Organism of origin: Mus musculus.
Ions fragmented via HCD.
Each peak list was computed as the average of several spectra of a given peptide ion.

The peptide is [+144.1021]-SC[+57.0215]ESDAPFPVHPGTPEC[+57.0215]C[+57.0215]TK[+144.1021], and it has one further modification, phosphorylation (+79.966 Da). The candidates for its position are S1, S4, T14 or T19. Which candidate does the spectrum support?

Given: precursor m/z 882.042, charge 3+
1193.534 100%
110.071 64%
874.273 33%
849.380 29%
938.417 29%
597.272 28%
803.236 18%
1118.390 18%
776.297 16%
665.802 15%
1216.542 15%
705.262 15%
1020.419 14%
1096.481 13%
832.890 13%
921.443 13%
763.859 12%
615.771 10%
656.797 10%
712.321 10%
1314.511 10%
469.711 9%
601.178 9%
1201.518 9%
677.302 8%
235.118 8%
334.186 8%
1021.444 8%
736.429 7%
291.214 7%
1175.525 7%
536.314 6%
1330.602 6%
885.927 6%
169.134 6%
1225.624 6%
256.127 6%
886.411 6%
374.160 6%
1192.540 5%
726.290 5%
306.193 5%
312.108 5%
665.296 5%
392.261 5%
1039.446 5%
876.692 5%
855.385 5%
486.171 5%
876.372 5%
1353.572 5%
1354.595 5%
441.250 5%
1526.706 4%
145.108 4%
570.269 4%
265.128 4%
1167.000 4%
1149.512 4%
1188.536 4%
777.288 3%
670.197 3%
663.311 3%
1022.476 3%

The modification is placed on S1, which gives [+144.1021]-S[+79.9663]C[+57.0215]ESDAPFPVHPGTPEC[+57.0215]C[+57.0215]TK[+144.1021]. The assignment to S1 agrees with b1 at 312.108, b3 at 601.178 and y19^2 at 1167.000, while the assignment to S4 does not. Putting the modification on S1 matches y9^2 at 597.272, b6 at 874.273 and y9 at 1193.534; putting it on T14 does not. The assignment to S1 agrees with b6 at 874.273, y6 at 938.417 and y9 at 1193.534, while the assignment to T19 does not.

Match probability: 0.99
Explained peaks: 110.071 imm(H), 145.108 cleaved tag, 235.118 internal-HP, 256.127 internal-PGT, 291.214 y1, 312.108 b1, 334.186 internal-PVH, 374.160 b2-H3PO4, 392.261 y2, 441.250 internal-PFPV, 469.711 y6^2, 597.272 y9^2, 601.178 b3, 656.797 y10-H2O^2, 665.802 y10^2, 670.197 b4-H2O, 677.302 b11-H3PO4^2, 705.262 b5-H3PO4, 712.321 y4, 726.290 b11^2, 763.859 y12^2, 776.297 b6-H3PO4, 777.288 b6-H3PO4 iso1, 803.236 b5, 849.380 parent-H3PO4^3, 874.273 b6, 876.372 parent-NH3^3, 876.692 parent-NH3^3 iso1, 885.927 y14^2, 921.443 y15^2, 938.417 y6, 1020.419 b8-H3PO4, 1021.444 y7-H2O, 1022.476 y17^2, 1096.481 y8, 1118.390 b8, 1167.000 y19^2, 1175.525 y9-H2O, 1193.534 y9, 1216.542 b10-H3PO4, 1314.511 b10, 1330.602 y10, 1526.706 y12